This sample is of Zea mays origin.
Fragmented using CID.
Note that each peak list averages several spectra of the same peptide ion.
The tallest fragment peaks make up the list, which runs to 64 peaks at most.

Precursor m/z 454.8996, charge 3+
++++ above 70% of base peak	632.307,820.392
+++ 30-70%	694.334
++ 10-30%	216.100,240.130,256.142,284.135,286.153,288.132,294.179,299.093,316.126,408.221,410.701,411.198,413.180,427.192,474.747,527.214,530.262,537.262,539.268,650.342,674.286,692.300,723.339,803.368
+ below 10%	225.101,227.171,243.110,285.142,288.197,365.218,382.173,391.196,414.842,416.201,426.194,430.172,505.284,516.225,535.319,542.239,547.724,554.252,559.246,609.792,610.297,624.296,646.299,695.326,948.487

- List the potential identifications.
  VWEKPWENFK (99%)

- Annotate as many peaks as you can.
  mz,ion
256.142,int(PW-CO)
284.135,int(PW)
285.142,int(PW) isotope
286.153,b_2
288.132,int(WE-CO)
294.179,y_2
316.126,int(WE)
391.196,y_3-NH3
408.221,y_3
410.701,y_6++
413.180,int(PWE)
430.172,int(WEN)
474.747,y_7++
527.214,int(PWEN)
530.262,y_8-H2O++
537.262,y_4
539.268,y_8++
632.307,y_9++
674.286,int(PWENF)
723.339,y_5
803.368,y_6-NH3
820.392,y_6
948.487,y_7

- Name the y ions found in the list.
  y2, y3, y4, y5, y6, y7, y8 and y9.